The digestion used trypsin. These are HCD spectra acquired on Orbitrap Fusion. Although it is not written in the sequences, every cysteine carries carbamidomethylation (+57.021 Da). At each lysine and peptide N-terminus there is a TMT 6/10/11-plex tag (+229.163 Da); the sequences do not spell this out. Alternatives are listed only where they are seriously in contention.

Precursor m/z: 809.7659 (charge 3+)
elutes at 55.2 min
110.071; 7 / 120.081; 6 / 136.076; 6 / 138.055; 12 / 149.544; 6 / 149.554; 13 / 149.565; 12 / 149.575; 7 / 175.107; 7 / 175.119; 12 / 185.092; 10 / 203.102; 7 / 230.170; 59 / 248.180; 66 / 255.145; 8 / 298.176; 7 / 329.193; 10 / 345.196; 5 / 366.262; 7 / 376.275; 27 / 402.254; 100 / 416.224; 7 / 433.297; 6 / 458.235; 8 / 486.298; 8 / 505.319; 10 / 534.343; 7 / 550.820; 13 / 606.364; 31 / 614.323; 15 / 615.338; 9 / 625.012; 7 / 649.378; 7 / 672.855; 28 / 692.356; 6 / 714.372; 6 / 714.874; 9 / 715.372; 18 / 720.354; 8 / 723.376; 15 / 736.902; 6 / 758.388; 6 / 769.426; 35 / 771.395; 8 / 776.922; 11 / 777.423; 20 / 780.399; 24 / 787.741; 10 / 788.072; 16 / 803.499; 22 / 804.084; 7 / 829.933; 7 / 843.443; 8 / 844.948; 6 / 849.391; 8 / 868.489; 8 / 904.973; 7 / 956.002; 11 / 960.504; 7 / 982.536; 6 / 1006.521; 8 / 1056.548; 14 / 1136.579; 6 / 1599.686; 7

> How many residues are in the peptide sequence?
Length: 15 residues.

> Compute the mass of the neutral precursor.
The value is 2426.276 Da, the product of (m/z − 1.00728) and 3.

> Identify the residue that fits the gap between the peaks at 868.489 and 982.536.
It works out to 114.047, which fits asparagine (N) (residue mass 114.043).

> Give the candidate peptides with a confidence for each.
KTDPAEEDTNVYTEK
Reliability: 99%
Alternative assignments: n/a

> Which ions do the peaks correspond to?
136.08 = immonium Y, 230.17 = cleaved tag, 376.28 = y1, 402.25 = b3²⁺, 486.30 = b5²⁺, 505.32 = y2, 550.82 = b6²⁺, 606.36 = y3, 615.34 = b7²⁺, 672.86 = b8²⁺, 714.37 = b9-H2O²⁺, 714.87 = b9-H2O²⁺+i, 723.38 = b9²⁺, 769.43 = y4, 771.40 = b10-H2O²⁺, 780.40 = b10²⁺, 803.50 = b3, 804.08 = precursor-NH3³⁺, 829.93 = b11²⁺, 868.49 = y5, 982.54 = y6

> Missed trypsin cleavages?
The number of missed sites is 1: after K1.

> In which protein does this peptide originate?
Syndecan (A0A8D0THC8), residues 121 to 135; number of other genes with the same peptide: 9.

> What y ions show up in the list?
y1, y2, y3, y4, y5 and y6.

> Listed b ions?
b3, b5, b6, b7, b8, b9, b10 and b11.